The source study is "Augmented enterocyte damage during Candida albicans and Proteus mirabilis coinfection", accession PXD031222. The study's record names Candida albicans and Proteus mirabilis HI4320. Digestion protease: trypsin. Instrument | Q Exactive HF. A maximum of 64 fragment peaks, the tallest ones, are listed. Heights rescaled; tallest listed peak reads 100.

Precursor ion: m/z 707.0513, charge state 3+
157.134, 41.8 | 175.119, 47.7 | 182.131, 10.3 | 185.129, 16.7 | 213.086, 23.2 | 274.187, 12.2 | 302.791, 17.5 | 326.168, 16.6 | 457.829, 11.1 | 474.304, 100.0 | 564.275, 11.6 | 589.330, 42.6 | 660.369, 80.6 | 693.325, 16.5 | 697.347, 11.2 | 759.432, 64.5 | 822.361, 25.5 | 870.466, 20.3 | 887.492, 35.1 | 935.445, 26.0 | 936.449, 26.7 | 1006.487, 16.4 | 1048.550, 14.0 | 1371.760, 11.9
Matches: {"IAPDLTHEELIQVADSLVR": 0.99}
Chemical formula: C93H155N25O31 | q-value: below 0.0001 | Source protein: Dihydroorotate dehydrogenase (quinone) (pyrD, B4EVC3) | Protein positions: 218-236 | Species: Proteus mirabilis | Order not shown by the fragments: I1-A2, P3-H7, S16-L17
Peak annotations: 157.13: a2+ | 175.12: y1+ | 185.13: b2+ | 213.09: int. PD | 274.19: y2+ | 474.30: y4+ | 564.28: int. PDLTH | 589.33: y5+ | 660.37: y6+ | 693.33: int. PDLTHE | 759.43: y7+ | 870.47: y8-NH3+ | 887.49: y8+ | 1006.49: b9+ | 1371.76: y12+